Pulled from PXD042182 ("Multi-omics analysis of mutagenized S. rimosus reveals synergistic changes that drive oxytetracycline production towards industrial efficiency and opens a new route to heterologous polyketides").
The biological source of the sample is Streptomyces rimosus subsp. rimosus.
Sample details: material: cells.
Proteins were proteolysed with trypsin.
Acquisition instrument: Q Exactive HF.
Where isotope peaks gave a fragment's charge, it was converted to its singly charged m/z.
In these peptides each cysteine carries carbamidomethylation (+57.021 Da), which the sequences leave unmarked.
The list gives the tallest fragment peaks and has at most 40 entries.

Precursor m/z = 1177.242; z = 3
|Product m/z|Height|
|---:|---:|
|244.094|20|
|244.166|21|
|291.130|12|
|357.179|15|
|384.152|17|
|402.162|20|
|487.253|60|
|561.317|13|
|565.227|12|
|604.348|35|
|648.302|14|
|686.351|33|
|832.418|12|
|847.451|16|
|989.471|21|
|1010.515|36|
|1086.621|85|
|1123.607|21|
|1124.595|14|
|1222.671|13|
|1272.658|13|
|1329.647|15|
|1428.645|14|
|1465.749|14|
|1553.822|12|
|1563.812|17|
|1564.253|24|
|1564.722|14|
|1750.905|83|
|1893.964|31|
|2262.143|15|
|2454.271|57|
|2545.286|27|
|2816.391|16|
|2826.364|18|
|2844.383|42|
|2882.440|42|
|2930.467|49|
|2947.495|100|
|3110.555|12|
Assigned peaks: 244.17 y2 +PK | 847.45 y9 | 1010.52 y10 +Y | 1123.61 y11 +I | 1222.67 y12 +V | 1553.82 y15 +PAY | 1893.96 y18 +PEN | 2454.27 y24 | 2882.44 y28 | 244.09 b2 +QD | 357.18 b3 +L | 648.30 b6 +SGF | 561.32 internal-PGVHVA
First choice: QDLSGFPDTDPGVHVAPENPAYVIYTSGSTGLPK (90%)
Mods: none
Molecular formula: C158H237N39O53
Theoretical neutral mass: 3528.7049 Da
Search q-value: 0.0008
From protein: Dimodular nonribosomal peptide synthase (dhbF14, A0ABY3ZFU4)
Taxon: Streptomyces rimosus
Precursor neutral mass: 3528.704 Da
Order taken from the database: Q1-D2, S4-F6, P7-D10, P11-A16, P17-N19, P20-Y22, T26-L32, P33-K34